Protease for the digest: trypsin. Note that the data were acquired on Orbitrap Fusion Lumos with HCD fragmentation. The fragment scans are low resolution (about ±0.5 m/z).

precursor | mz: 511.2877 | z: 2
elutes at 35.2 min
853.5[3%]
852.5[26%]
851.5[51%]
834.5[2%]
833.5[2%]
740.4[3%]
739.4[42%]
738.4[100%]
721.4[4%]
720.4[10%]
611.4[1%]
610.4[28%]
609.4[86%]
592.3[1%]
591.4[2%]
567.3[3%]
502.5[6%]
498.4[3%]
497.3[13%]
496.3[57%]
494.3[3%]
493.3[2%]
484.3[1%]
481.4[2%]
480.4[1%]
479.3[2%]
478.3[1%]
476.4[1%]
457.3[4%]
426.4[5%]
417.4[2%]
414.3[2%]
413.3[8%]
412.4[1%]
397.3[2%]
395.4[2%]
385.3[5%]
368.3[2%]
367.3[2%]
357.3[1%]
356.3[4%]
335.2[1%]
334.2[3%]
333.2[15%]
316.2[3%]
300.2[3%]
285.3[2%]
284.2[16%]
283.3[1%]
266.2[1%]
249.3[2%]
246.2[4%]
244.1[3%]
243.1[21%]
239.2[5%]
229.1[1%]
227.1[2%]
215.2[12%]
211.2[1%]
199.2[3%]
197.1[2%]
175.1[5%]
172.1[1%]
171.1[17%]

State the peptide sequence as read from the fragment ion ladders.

In neutral form, the 2+ precursor at m/z 511.2877 has a mass of 1020.561 Da.

y series, C-terminal end first, starting from the mass of water plus a proton (19.018):
y1 175.1: +156.1 = R
y2 246.2: +71.1 = A
y3 333.2: +87.0 = S
y4 496.3: +163.1 = Y
y5 609.4: +113.1 = L/I
y6 738.4: +129.0 = E
y7 851.5: +113.1 = L/I
Remainder from the last y ion to MH+: 170.1 = a gap consistent with A + V, or G + L/I

b series, reading in from the N-terminus, initial value a proton (1.007):
b2 171.1: +170.1 = a gap consistent with A + V, or G + L/I
b3 284.2: +113.1 = L/I
b4 413.3: +129.1 = E

Together the steps give <gap 170.1>LELYSAR, with each open stretch written as its mass. Read L as L or I.

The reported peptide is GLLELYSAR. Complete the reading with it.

GL weighs 170.106, for the gap of 170.1.
The peptide's calculated mass is 1020.560 Da.

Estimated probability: 99%
Peak assignments: 738.4 [y6]; 609.4 [y5]; 496.3 [y4]; 851.5 [y7]; 739.4 [y6 isotope]; 610.4 [y5 isotope]; 852.5 [y7 isotope]; 171.1 [b2]; 284.2 [b3]; 333.2 [y3]; 497.3 [y4 isotope]; 720.4 [y6-H2O]; 413.3 [b4]; 502.5 [precursor-H2O++]; 175.1 [y1]; 385.3 [a4]; 426.4 [y7++]; 246.2 [y2]; 316.2 [y3-NH3]; 395.4 [b4-H2O]; 833.5 [y7-H2O]; 414.3 [b4 isotope]; 591.4 [y5-H2O]